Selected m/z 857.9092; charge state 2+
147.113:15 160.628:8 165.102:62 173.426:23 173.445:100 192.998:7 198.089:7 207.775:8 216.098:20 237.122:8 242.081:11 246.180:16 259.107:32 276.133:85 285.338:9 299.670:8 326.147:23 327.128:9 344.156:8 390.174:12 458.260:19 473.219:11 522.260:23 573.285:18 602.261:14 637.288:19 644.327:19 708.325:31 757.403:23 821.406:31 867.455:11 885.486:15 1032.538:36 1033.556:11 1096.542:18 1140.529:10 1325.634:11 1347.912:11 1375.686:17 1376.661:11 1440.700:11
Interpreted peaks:
y1: 147.11
y2: 246.18
b2-NH3: 259.11
b2: 276.13
int(QNT-H2O): 326.15
int(QNT): 344.16
b3: 390.17
y4-CH4SO: 458.26
b4-H2O: 473.22
y4: 522.26
y5-CH4SO: 573.29
b5-NH3: 602.26
y5: 637.29
y6-CH4SO: 644.33
y6: 708.33
y7: 821.41
y9-CH4SO: 1032.54
y9: 1096.54
y11: 1325.63
y12-CH4SO: 1375.69
Interpretation: FQNTQFQLADM[+15.9949]EVK (high)
Modified residues: oxidation on M11; Formula: C75H115N19O25S; Share of listed intensity explained: 55%; Protein: Butyryl-CoA dehydrogenase (bcd2, Q18AQ1); Protein positions: 277-290; Observed mass: 1713.804 Da

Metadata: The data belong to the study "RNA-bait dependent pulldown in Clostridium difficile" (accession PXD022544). The sample derives from Clostridioides difficile 630. Bait RNAs coupled to adaptor-biotin streptavidin Dynabeads M-270; lysate applied, washed, eluted with LDS sample buffer; LC-MS/MS on Orbitrap Fusion. enzyme=trypsin. The spectra come from Orbitrap Fusion, and fragmentation was by HCD.